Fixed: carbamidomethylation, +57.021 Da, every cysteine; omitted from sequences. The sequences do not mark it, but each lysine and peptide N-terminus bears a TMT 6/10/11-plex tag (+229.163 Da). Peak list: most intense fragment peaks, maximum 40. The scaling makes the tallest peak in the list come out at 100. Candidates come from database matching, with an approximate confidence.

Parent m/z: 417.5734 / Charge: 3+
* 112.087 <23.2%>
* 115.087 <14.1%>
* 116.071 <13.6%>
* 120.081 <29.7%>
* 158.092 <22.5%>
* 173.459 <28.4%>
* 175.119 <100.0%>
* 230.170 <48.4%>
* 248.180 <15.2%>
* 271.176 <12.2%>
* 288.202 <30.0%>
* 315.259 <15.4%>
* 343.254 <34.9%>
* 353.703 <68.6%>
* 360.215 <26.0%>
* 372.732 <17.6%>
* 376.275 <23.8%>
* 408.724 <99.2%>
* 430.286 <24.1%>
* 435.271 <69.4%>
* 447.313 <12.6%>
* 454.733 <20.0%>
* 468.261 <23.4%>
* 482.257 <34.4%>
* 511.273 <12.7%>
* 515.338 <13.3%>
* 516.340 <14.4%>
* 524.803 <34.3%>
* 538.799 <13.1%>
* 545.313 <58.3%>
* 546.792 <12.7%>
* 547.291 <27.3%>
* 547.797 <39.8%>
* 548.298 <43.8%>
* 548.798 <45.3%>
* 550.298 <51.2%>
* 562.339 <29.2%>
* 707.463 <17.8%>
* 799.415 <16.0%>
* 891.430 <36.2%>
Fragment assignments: imm. R-NH3 112.087, imm. F 120.081, y1-NH3 158.092, y1 175.119, cleaved tag 230.170, y2-NH3 271.176, y2 288.202, a1 315.259, b1 343.254, y5 2+ 353.703, b5 2+ 408.724, b2 430.286, y3 435.271, y7 2+ 454.733, b6 2+ 482.257, b7 2+ 538.799, b3 545.313, y4 550.298, b5-NH3 799.415, y7-NH3 891.430
Proposed peptide: LSDRDFLR (99%)
Molecular formula: C52[13C]4H92N15[15N]O16 | Monoisotopic mass: 1249.6982 Da | Precursor error: +0.2 ppm | Backbone bonds with an ion: 7 of 7 | Precursor neutral mass: 1249.698 Da

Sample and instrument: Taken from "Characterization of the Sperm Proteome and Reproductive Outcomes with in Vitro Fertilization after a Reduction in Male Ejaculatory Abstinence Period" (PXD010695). The material is from Homo sapiens. The protease used was trypsin. Mass spectrometer: Orbitrap Fusion. Fragmentation method: HCD.